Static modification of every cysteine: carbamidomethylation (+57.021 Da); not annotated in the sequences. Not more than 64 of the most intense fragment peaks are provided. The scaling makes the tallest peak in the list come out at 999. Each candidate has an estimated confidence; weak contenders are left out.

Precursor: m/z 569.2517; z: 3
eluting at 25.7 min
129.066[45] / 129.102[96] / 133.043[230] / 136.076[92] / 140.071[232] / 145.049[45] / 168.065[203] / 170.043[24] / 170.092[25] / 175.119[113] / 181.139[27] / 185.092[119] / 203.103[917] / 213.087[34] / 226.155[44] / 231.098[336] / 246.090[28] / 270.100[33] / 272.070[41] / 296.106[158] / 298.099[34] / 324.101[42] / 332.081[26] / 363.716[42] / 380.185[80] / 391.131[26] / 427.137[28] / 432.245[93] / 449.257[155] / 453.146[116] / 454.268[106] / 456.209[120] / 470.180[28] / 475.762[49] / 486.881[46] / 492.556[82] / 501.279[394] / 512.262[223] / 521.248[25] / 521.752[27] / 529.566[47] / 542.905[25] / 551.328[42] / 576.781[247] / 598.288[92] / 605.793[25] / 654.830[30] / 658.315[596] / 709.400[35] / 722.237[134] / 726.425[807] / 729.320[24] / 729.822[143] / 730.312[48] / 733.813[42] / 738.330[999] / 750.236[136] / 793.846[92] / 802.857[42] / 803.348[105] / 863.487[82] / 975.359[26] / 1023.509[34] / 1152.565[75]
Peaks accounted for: 175.119 is y1 +R; 501.279 is y4 +PTQ; 726.425 is y6 +PK; 363.716 is y6^2+; 863.487 is y7 +H; 432.245 is y7^2+; 1023.509 is y8 +C; 512.262 is y8^2+; 1152.565 is y9 +E; 576.781 is y9^2+; 658.315 is y10^2+ +Y; 738.330 is y11^2+ +C; 492.556 is y11^3+; 802.857 is y12^2+ +E; 231.098 is b2 +TE; 391.131 is b3 +C; 709.400 is y6-17; 729.320 is y11-18^2+; 729.822 is y11-17^2+; 793.846 is y12-18^2+; 213.087 is b2-18; 203.103 is a2; 226.155 is internal PK; 270.100 is internal CH-28; 296.106 is internal CY-28; 298.099 is internal CH; 324.101 is internal CY; 427.137 is internal ECH; 453.146 is internal ECY; 133.043 is immonium C(cam); 136.076 is immonium Y
Match: TECYECHPKPTQR
Estimated probability: 0.99
Modified residues: only the fixed ones | Chemical formula: C70H108N22O24S2 | Theoretical neutral mass: 1704.7348 Da | Precursor error: -0.9 ppm | Matched intensity: 73% | Bonds covered: 9 of 12 | Protein match: SUMO-activating enzyme subunit 2 (UBA2, Q9UBT2) | Position in protein: 156-168 | Protein's organism: Homo sapiens | Order taken from the database: P8-K9, P10-Q12

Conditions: The sample analysed here came from Homo sapiens. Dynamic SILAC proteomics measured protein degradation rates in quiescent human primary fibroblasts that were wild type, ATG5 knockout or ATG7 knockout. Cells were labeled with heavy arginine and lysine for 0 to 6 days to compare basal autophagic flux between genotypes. Conditions of this sample: strain: HCA2-hTert; material: primary fibroblasts; genotype: wild type; treatment: heavy SILAC labeling (13C6 Arg, 13C6 Lys); time: 4 days of labeling; medium: SILAC MEM with 15% dialyzed FBS; setting: confluent quiescent culture; fraction: 3. Which fragmentation method? HCD.